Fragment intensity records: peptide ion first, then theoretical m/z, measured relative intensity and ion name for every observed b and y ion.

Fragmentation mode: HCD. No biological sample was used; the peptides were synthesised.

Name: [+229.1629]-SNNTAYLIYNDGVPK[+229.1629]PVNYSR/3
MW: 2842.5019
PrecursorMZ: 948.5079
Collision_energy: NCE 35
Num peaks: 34
175.1190 19 y1
262.1510 10 y2
317.2022 10 b1
425.2143 4 y3
431.2452 7 b2
539.2573 6 y4
545.2881 11 b3
595.3481 96 y8(2+)
644.8824 3 y9(2+)
646.3358 18 b4
673.3931 78 y10(2+)
717.3729 64 b5
730.9066 4 y11(2+)
735.3784 40 y6
787.9280 7 y12(2+)
869.4597 11 y13(2+)
880.4362 89 b6
926.0018 5 y14(2+)
982.5438 4 y15(2+)
993.5203 77 b7
1055.0726 10 b15(2+)
1092.6364 5 y7
1099.5940 5 y17(2+)
1106.6044 43 b8
1189.6891 100 y8
1269.6677 10 b9
1335.2024 8 b20(2+)
1345.7789 27 y10
1460.8059 6 y11
1498.7375 16 b11
1555.7590 5 b12
1574.8489 10 y12
1654.8274 3 b13
1737.9121 13 y13

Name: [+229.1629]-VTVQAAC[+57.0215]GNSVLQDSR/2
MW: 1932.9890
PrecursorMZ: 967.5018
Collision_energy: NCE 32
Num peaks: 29
175.1190 9 y1
262.1510 100 y2
329.2386 52 b1
377.1779 8 y3
430.2863 41 b2
505.2365 7 y4
529.3547 33 b3
618.3206 10 y5
657.4133 40 b4
717.3890 4 y6
728.4504 27 b5
799.4875 23 b6
804.4210 7 y7
918.4639 3 y8
975.4854 12 y9
1016.5396 4 b8
1130.5825 6 b9
1135.5160 15 y10
1206.5531 19 y11
1217.6146 7 b10
1277.5903 22 y12
1316.6830 8 b11
1405.6488 21 y13
1429.7671 5 b12
1504.7173 10 y14
1557.8257 2 b13
1605.7649 26 y15
1672.8525 13 b14
1759.8846 2 b15

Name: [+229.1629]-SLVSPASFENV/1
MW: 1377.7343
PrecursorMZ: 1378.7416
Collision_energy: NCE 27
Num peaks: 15
317.2022 7 b1
430.2863 24 b2
508.2402 2 y4
529.3547 77 b3
616.3867 100 b4
713.4395 3 b5
763.3621 51 y7
784.4766 42 b6
850.3941 23 y8
871.5087 38 b7
949.4625 4 y9
1018.5771 32 b8
1062.5466 6 y10
1147.6196 44 b9
1261.6626 32 b10

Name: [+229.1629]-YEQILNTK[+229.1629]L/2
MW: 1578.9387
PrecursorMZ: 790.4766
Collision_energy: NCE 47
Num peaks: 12
393.2336 67 b1
489.3598 19 y2
522.2761 100 b2
590.4075 13 y3
650.3347 100 b3
704.4504 16 y4
763.4188 28 b4
817.5345 9 y5
876.5028 11 b5
930.6185 2 y6
990.5458 6 b6
1091.5934 1 b7